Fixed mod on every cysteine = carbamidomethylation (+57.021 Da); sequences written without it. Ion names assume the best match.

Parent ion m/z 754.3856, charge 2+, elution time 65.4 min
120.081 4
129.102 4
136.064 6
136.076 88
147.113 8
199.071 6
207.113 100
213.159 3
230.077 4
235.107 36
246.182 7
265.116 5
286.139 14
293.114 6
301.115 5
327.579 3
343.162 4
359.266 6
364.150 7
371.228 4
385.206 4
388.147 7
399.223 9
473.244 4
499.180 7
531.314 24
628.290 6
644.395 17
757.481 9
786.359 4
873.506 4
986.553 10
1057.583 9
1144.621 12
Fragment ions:
m/z 129.10: y1-H2O
m/z 136.08: imm(Y)
m/z 147.11: y1
m/z 207.11: a2
m/z 213.16: internal IV
m/z 230.08: internal ND
m/z 235.11: b2
m/z 246.18: y2
m/z 265.12: internal YE-CO
m/z 286.14: internal LGD
m/z 293.11: internal YE
m/z 301.12: internal AND
m/z 343.16: internal NDL
m/z 359.27: y3
m/z 364.15: b3
m/z 385.21: internal GDIV
m/z 388.15: internal SAND
m/z 399.22: internal DLLG
m/z 531.31: y5
m/z 644.40: y6
m/z 757.48: y7
m/z 986.55: y9
m/z 1057.58: y10
m/z 1144.62: y11
Shortlist:
* AYESANDLLGDIVK - 99%
PTMs: none
Explained intensity: 90%
Cleavages seen: 10 of 13
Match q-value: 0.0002
Source protein: Pyruvate carboxylase (KXV57_001557, A0A8H4IDC9)
Residues: 906-919
Measured neutral mass: 1506.757 Da

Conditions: The sample was sourced from Aspergillus fumigatus CEA10. The sample was digested using trypsin. Acquisition was done on Q Exactive HF.